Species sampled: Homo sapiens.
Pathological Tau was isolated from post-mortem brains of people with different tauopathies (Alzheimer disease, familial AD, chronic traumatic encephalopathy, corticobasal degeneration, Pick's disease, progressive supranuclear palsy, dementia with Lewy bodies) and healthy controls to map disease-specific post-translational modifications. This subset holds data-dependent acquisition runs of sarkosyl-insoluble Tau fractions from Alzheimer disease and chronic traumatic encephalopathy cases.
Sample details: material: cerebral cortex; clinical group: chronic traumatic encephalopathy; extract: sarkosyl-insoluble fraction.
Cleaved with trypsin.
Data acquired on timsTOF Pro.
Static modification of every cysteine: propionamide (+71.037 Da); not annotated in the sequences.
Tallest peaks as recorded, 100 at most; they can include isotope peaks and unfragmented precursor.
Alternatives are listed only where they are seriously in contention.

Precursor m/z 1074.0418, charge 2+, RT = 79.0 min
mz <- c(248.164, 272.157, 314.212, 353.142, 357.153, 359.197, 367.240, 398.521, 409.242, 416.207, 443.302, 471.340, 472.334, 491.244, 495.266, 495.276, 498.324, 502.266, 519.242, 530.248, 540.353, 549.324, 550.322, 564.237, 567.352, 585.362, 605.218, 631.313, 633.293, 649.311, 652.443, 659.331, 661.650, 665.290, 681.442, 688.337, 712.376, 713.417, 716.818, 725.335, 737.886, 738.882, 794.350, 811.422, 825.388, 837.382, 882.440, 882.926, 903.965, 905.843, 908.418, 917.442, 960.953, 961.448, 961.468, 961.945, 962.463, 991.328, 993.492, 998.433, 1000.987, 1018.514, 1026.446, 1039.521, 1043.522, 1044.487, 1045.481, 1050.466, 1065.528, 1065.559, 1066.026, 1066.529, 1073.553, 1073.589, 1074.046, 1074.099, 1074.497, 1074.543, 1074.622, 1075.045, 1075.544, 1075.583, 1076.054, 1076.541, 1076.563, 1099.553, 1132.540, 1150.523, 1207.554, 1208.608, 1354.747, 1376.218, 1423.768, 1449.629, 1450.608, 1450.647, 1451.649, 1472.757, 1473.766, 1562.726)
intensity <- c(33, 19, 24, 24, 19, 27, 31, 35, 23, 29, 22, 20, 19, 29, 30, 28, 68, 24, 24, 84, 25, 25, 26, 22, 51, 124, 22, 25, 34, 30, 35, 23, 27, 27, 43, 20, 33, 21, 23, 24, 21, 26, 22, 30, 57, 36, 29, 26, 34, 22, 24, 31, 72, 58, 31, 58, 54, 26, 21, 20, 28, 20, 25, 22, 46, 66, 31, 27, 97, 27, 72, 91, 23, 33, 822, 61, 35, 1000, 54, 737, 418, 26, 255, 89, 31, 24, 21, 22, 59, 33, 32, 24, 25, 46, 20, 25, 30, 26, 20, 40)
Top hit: LLSALSIQNYHLECNETK 0.99
Modifications: only the fixed ones
Elemental formula: C93H151N25O31S
Calculated mass: 2146.0729 Da
Backbone bonds with an ion: 12 of 17
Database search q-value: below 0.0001
Protein match: Spectrin beta chain, non-erythrocytic 1 (SPTBN1, Q01082)
Protein positions: 951-968
Protein's organism: Homo sapiens
Measured neutral mass: 2146.069 Da
Termini: one end was not made by the enzyme
Stretches of unproven order: A4-L5, Q8-N9, H11-L12, N15-E16
Matched peaks:
- 248.164: y2+
- 491.244: y4+
- 665.290: y5+
- 794.350: y6+
- 1044.487: y8+
- 1207.554: y9+
- 1449.629: y11+
- 725.335: y11++
- 1562.726: y12+
- 825.388: y13++
- 917.442: y15++
- 960.953: y16++
- 314.212: b3+
- 498.324: b5+
- 585.362: b6+
- 1000.987: b17++
- 359.197: y3-H2O+
- 716.818: y11-NH3++
- 367.240: b4-H2O+
- 567.352: b6-H2O+
- 1065.528: precursor-NH3++
- 1074.046: precursor++
- 961.448: y16++ isotope
- 961.945: y16++ 2nd isotope
- 1066.026: precursor-NH3++ isotope
- 1066.529: precursor-NH3++ 2nd isotope
- 1074.543: precursor++ isotope
- 1075.045: precursor++ 2nd isotope
- 1075.544: precursor++ 3rd isotope